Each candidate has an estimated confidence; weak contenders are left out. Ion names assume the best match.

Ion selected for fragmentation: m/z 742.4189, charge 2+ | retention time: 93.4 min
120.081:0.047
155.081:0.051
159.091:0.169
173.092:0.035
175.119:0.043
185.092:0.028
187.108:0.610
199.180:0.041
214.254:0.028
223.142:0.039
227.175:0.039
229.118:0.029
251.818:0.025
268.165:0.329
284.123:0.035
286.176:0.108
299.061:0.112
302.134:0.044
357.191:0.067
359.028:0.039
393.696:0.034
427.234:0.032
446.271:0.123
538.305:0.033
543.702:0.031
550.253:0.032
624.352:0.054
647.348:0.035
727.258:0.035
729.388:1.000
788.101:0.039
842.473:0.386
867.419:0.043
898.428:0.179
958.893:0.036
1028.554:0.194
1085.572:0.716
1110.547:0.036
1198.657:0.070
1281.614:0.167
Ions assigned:
| m/z | ion |
|---|---|
| 175.119 | y1 |
| 446.271 | y4 |
| 729.388 | y7 |
| 842.473 | y8 |
| 1028.554 | y9 |
| 1085.572 | y10 |
| 1198.657 | y11 |
| 173.092 | b2 |
| 286.176 | b3 |
| 155.081 | b2-H2O |
| 268.165 | b3-H2O |
| 624.352 | b6-H2O |
| 199.180 | internal LL-CO |
| 227.175 | internal LL |
| 229.118 | internal DL |
| 284.123 | internal PAD |
| 357.191 | internal LGW |
| 159.091 | imm(W) |
First choice: ATLLGWLPADLTGR (confident)
Monoisotopic mass: 1482.8195 Da
Precursor error: +2.5 ppm
Bond coverage: 8 of 13
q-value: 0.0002
Protein match: Magnesium protoporphyrin IX methyltransferase (THSYN_31415, A0A2K8UIN1)
Location: 50-63
Neutral mass: 1482.823 Da
Stretches of unproven order: A1-T2, P8-D10, L11-G13

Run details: Sample: Candidatus Thiodictyon syntrophicum str. Cad16. Purple sulfur bacterium str. Cad16T cultures were incubated in dialysis bags in the Lake Cadagno chemocline for three months. Samples were taken during day (light) and night (dark) to compare the proteome by label-free quantitative proteomics. Recorded for this sample: strain: Cad16T; genome: GCA_002813775.1; material: cells from in situ dialysis bag culture; medium: autotrophic Pfennig's medium II; setting: Lake Cadagno chemocline, in situ. The proteins underwent trypsin digestion. Acquisition details: instrument Q Exactive, fragmentation HCD.